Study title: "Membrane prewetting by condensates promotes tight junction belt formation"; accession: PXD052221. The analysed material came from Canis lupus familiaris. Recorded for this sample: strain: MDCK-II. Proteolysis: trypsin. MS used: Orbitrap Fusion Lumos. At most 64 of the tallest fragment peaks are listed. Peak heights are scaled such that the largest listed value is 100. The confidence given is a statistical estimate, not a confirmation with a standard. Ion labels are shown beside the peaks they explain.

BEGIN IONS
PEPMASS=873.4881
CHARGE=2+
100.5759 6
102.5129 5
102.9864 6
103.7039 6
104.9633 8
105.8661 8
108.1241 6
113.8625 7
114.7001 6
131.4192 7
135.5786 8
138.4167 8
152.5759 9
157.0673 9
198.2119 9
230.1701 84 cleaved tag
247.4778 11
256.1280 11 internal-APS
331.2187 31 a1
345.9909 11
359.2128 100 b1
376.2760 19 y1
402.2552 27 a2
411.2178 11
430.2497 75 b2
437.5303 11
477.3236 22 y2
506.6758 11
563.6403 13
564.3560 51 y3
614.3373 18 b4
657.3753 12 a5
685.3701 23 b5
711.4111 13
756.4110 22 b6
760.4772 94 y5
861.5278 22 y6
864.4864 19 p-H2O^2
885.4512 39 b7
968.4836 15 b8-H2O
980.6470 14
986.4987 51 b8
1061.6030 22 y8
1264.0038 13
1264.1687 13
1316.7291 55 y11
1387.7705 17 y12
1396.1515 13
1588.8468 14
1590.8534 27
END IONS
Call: [TMT6plex]-EAPSAAETPVSTK[TMT6plex], probability 0.99
Modified residues: a TMT 6/10/11-plex tag on the N-terminus and a TMT 6/10/11-plex tag on K13
Calculated mass: 1744.9613 Da
Cleavages seen: 10 of 12
Taxon: Canis lupus
Measured neutral mass: 1744.962 Da
Order not fixed by the main ion series: P3-S4, P9-V10